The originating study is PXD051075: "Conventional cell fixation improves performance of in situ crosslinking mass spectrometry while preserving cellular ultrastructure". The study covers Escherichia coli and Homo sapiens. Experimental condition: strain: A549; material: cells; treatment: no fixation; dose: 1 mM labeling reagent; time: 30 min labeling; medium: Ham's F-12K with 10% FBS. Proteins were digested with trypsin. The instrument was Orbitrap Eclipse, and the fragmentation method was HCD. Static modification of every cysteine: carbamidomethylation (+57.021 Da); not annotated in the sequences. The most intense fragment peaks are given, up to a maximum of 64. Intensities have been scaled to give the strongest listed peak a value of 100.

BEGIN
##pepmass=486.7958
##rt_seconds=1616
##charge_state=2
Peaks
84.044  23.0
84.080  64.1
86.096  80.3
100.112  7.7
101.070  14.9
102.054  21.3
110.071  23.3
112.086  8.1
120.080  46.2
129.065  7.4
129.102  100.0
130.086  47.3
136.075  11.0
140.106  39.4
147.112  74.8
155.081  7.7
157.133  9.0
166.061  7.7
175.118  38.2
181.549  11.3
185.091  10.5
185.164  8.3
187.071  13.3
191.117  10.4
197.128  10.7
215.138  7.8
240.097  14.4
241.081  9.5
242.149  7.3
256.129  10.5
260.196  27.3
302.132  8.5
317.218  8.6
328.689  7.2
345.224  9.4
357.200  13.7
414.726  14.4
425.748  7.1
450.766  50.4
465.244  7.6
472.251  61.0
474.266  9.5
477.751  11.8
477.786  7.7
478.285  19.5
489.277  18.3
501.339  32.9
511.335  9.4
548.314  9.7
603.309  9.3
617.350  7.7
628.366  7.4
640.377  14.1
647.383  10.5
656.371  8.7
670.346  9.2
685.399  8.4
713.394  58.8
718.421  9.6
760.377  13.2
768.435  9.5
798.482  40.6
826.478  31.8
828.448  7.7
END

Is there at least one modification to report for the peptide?
Reportable modification: yes; propionylation on K5.

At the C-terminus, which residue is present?
Lysine, i.e. K.

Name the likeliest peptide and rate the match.
RLSDK(prop)GLK
Chance of being right: 90%
Next best: -

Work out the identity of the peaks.
m/z 84.080: immonium K-NH3
m/z 86.096: immonium L/I
m/z 112.086: immonium R-NH3
m/z 129.102: y1-H2O
m/z 130.086: y1-NH3
m/z 147.112: y1
m/z 260.196: y2
m/z 317.218: y3
m/z 328.689: b5(2+)
m/z 357.200: b6(2+)
m/z 472.251: b4
m/z 477.786: precursor-H2O(2+)
m/z 478.285: precursor-NH3(2+)
m/z 501.339: y4
m/z 656.371: b5
m/z 685.399: a6
m/z 713.394: b6
m/z 798.482: a7
m/z 826.478: b7